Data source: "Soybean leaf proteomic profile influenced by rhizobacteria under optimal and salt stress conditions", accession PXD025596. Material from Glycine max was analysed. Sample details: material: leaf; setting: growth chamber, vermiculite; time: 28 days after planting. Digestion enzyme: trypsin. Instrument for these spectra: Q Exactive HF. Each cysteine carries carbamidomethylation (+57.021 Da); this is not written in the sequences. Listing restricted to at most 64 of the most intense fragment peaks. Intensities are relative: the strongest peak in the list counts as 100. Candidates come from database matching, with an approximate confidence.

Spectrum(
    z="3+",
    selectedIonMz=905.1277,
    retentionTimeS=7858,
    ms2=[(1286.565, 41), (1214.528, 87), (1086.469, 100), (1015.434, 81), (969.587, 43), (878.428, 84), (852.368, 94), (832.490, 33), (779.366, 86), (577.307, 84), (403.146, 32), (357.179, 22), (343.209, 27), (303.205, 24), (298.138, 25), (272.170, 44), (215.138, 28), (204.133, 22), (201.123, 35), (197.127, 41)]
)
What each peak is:
ion	m/z
b2-H2O	197.127
b2	215.138
y2	272.170
y3	343.209
int LQD	357.179
y5	577.307
y7	852.368
y8	1015.434
y9	1086.469
y10	1214.528
Top hit: LTYKPVVGTLQDLAQAYCDSFAPR (confidence 0.90)
PTMs: only the fixed ones | Elemental formula: C122H189N31O37S | Calculated mass: 2712.3581 Da | Precursor error: +1.2 ppm | Explained intensity: 59% | Bond coverage: 8 of 23 | Protein's organism: Glycine max | Residues whose order the peaks leave open: L1-T2, Y3-A14, C18-D19, S20-F21, P23-R24